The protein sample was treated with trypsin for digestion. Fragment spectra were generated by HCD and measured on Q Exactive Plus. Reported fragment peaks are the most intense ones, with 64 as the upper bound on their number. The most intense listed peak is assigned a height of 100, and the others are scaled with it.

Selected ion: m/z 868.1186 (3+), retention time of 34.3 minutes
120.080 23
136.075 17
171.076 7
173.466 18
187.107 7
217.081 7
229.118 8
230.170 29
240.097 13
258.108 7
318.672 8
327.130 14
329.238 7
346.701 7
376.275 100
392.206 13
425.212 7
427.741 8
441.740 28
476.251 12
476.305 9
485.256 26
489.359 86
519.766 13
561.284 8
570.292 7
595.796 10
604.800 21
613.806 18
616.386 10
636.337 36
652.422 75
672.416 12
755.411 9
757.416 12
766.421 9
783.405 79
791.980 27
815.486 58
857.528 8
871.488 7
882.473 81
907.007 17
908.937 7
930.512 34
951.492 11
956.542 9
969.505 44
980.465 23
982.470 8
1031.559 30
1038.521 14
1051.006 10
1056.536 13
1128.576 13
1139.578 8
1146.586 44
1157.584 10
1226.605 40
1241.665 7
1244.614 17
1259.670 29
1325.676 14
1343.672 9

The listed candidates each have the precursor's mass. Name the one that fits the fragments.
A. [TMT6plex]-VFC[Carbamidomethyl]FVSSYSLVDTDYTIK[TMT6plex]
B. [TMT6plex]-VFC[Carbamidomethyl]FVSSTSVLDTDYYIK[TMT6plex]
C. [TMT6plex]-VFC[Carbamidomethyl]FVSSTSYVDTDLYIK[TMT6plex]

B, i.e. [TMT6plex]-VFC[Carbamidomethyl]FVSSTSVLDTDYYIK[TMT6plex]. Matched b and y fragment ions: 9 for A, 18 for B and 12 for C.

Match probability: 99%
Peak annotations:
  376.275 y1
  489.359 y2
  652.422 y3
  815.486 y4
  930.512 y5
  1031.559 y6
  1146.586 y7
  1259.670 y8
  329.238 b1
  476.305 b2
  636.337 b3
  783.405 b4
  882.473 b5
  969.505 b6
  1056.536 b7
  1157.584 b8
  1244.614 b9
  1343.672 b10
  1128.576 y7-H2O
  1241.665 y8-H2O
  951.492 b6-H2O
  1038.521 b7-H2O
  1139.578 b8-H2O
  1226.605 b9-H2O
  1325.676 b10-H2O
  755.411 a4
  187.107 int. VS
  217.081 int. DT
  229.118 int. LD
  120.080 immonium F
  136.075 immonium Y
  230.170 cleaved tag